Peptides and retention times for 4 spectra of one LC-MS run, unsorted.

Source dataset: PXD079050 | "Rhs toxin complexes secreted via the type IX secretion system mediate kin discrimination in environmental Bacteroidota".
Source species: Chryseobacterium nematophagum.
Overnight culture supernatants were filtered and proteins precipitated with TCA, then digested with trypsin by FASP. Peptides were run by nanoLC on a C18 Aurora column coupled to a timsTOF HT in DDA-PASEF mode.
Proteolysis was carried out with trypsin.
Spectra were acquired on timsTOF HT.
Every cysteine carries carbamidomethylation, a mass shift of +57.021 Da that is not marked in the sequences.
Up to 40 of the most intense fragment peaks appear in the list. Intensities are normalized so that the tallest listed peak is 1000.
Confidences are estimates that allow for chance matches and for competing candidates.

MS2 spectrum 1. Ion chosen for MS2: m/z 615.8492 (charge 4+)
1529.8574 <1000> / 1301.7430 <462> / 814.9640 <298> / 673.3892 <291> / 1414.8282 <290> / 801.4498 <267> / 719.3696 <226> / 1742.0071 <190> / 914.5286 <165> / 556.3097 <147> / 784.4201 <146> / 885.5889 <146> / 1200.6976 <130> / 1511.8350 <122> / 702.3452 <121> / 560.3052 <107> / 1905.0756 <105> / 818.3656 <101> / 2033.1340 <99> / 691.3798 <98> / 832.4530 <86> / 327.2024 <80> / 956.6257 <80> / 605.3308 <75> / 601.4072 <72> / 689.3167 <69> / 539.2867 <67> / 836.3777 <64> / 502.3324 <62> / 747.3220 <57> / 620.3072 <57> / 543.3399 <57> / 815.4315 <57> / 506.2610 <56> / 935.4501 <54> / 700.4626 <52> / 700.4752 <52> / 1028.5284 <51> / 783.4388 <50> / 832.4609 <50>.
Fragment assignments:
502.3324 → y4
601.4072 → y5 +V
700.4752 → y6 +V
885.5889 → y8 +GK
956.6257 → y9 +A
543.3399 → y10²⁺ +E
1200.6976 → y11 +D
1301.7430 → y12 +T
1414.8282 → y13 +I
1529.8574 → y14 +N(deam)
814.9640 → y15²⁺ +V
1742.0071 → y16 +L
1905.0756 → y17 +Y
2033.1340 → y19 +GA
327.2024 → b3 +NLV
556.3097 → b6 +TGA
719.3696 → b7 +Y
832.4530 → b8 +L
1511.8350 → y14-H2O
539.2867 → b6-NH3
702.3452 → b7-NH3
815.4315 → b8-NH3
691.3798 → a7
Peptide call: NLVTGAYLVN(deam)ITDEAGKVVLNKK
Estimated probability: 95%
tR = 55.7 min

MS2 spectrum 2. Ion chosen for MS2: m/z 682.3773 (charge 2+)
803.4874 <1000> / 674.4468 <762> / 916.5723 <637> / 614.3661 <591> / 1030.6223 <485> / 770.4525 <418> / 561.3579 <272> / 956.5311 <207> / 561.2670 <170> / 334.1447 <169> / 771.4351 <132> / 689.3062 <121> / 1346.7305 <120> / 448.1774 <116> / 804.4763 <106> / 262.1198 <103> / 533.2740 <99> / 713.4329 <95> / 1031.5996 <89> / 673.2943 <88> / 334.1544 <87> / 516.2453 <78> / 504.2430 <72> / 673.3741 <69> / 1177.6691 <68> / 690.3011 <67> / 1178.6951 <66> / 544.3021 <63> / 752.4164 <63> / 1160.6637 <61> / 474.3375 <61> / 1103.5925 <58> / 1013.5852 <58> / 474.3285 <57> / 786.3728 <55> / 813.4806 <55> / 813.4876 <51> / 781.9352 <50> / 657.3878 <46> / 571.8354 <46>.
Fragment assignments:
474.3285 → y4
561.3579 → y5 +S
674.4468 → y6 +L
803.4874 → y7 +E
916.5723 → y8 +L
1030.6223 → y9 +N
1177.6691 → y10 +F
334.1447 → b3 +DAF
448.1774 → b4 +N
561.2670 → b5 +L
690.3011 → b6 +E
1013.5852 → y9-NH3
1160.6637 → y10-NH3
673.2943 → b6-NH3
786.3728 → b7-NH3
533.2740 → a5
673.3741 → p-H2O²⁺
262.1198 → FN internal
504.2430 → FNLE internal
Peptide call: DAFNLELSTLIK
Estimated probability: 99%
tR = 58.4 min

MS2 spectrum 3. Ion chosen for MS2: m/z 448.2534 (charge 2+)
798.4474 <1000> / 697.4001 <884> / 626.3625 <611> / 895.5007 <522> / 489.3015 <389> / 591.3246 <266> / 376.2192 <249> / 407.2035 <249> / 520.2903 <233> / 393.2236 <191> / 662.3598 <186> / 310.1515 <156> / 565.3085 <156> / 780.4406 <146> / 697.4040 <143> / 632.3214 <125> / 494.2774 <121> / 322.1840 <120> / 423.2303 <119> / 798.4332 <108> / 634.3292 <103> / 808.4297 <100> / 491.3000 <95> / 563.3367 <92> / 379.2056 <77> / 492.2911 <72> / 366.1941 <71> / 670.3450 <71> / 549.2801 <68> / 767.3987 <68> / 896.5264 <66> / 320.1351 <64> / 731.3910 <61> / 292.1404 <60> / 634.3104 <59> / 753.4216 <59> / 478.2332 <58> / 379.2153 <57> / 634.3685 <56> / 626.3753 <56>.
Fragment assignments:
376.2192 → y4
489.3015 → y5 +I
626.3625 → y6 +H
697.4001 → y7 +A
798.4474 → y8 +T
407.2035 → b4
520.2903 → b5 +I
591.3246 → b6 +A
662.3598 → b7 +A
780.4406 → y8-H2O
731.3910 → b8-H2O
366.1941 → b8-H2O²⁺
492.2911 → a5
634.3685 → a7
895.5007 → p
292.1404 → TAH-H2O internal
310.1515 → TAH internal
393.2236 → AHIA internal
Peptide call: PTAHIAASK
Estimated probability: 99%
tR = 22.0 min

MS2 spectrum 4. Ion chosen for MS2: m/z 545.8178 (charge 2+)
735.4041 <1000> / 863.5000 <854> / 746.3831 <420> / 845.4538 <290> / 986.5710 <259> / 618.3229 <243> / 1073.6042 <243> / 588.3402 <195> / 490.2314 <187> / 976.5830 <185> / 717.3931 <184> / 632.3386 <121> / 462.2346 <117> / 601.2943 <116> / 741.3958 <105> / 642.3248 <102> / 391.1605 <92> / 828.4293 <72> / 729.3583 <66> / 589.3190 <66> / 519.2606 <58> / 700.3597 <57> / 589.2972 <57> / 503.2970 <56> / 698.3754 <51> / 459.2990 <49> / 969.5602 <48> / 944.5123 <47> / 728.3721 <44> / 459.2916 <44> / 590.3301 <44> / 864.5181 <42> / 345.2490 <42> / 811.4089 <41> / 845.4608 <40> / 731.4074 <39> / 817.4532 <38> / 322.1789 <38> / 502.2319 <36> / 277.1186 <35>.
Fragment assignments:
345.2490 → y3 +VVK
459.2916 → y4 +N
588.3402 → y5 +E
735.4041 → y6 +F
863.5000 → y7 +K
976.5830 → y8 +L
503.2970 → b4
632.3386 → b5 +E
746.3831 → b6 +N
845.4538 → b7 +V
944.5123 → b8 +V
717.3931 → y6-H2O
728.3721 → b6-H2O
729.3583 → b6-NH3
828.4293 → b7-NH3
817.4532 → a7
277.1186 → FE internal
391.1605 → FEN internal
490.2314 → FENV internal
Peptide call: NLKFENVVK
Estimated probability: 99%
tR = 29.9 min